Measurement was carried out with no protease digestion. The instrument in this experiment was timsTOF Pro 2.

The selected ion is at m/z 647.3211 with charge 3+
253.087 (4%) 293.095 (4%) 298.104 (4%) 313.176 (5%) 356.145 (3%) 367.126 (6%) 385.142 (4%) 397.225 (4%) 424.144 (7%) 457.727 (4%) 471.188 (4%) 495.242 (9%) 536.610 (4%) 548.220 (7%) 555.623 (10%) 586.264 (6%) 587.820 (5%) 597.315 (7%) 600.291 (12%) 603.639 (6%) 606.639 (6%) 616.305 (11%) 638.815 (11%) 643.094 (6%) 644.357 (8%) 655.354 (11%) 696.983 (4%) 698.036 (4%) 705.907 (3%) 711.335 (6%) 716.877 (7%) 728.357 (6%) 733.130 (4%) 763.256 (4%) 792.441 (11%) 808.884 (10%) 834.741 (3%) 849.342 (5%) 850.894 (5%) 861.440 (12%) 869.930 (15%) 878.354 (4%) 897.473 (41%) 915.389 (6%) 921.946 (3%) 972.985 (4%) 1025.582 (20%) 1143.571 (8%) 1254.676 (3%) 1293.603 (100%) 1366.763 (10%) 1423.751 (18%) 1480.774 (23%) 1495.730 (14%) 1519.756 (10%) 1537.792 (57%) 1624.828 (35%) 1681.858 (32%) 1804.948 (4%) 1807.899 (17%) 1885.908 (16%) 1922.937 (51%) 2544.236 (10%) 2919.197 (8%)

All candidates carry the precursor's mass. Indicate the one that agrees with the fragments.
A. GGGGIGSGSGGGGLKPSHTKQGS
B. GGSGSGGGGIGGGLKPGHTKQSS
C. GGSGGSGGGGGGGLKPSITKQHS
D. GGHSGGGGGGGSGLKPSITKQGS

C, that is, GGSGGSGGGGGGGLKPSITKQHS. Matching the b and y ions to the spectrum gives 0 for A, 6 for B, 12 for C and 0 for D.

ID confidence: 0.99
Marked peaks: 600.291 [y5], 897.473 [y8], 1025.582 [y9], 655.354 [y13²⁺], 1366.763 [y14], 1423.751 [y15], 1480.774 [y16], 1537.792 [y17], 1624.828 [y18], 1681.858 [y19], 869.930 [y20²⁺], 915.389 [b14], 1519.756 [y17-H2O], 861.440 [y20-NH3²⁺], 1807.899 [y21-H2O], 298.104 [b5-H2O], 385.142 [b6-H2O]